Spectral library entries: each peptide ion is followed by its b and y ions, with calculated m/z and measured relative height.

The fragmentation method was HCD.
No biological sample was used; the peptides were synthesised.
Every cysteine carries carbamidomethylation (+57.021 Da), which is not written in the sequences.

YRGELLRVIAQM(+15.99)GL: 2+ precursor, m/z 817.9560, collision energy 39
132.10 545 y1
189.12 818 y2
320.17 908 b2
336.16 272 y3
444.76 999 b7²⁺
494.29 272 b8²⁺
506.24 726 b4
550.83 454 b9²⁺
586.35 726 b10²⁺
619.32 545 b5
650.38 999 b11²⁺
732.40 545 b6
888.51 182 b7
1129.68 182 y10
1171.69 182 b10
1315.74 182 y12

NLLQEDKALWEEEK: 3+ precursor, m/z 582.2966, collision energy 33
147.11 320 y1
228.13 500 b2
276.16 260 y2
341.22 200 b3
405.20 180 y3
469.28 20 b4
516.77 60 y8²⁺
534.24 300 y4
574.29 80 y9²⁺
598.32 20 b5
638.81 160 y10²⁺
702.84 350 y11²⁺
720.32 549 y5
759.38 999 y12²⁺
815.92 80 y13²⁺
833.40 310 y6
841.44 20 b7
904.44 380 y7
912.48 70 b8
1025.56 20 b9
1032.54 110 y8
1147.56 150 y9
1276.61 210 y10

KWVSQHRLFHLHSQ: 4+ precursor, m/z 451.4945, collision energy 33
147.08 999 y1
186.09 304 y3²⁺
234.11 478 y2
308.17 43 b7³⁺
311.16 43 y5²⁺
315.18 65 b2
371.17 304 y3
392.21 43 y9³⁺
414.25 43 b3
434.90 43 y10³⁺
440.58 43 b10³⁺
441.24 22 y7²⁺
461.75 43 b7²⁺
463.91 130 y11³⁺
484.25 174 y4
496.93 196 y12³⁺
501.28 43 b4
518.30 109 b8²⁺
519.29 43 y8²⁺
523.96 65 b12³⁺
552.97 152 b13³⁺
558.96 196 y13³⁺
587.82 217 y9²⁺
591.83 87 b9²⁺
621.31 87 y5
629.34 43 b5
651.84 304 y10²⁺
660.36 282 b10²⁺
695.36 456 y11²⁺
716.90 174 b11²⁺
744.89 196 y12²⁺
766.40 43 b6

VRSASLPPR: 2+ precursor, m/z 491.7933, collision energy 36
175.12 999 y1
256.18 100 b2
272.17 80 y2
343.21 40 b3
356.21 10 b7²⁺
369.22 260 y3
442.26 70 y8²⁺
501.28 170 b5
569.34 150 y5
614.36 699 b6
640.38 150 y6
711.41 20 b7
727.41 579 y7
808.47 40 b8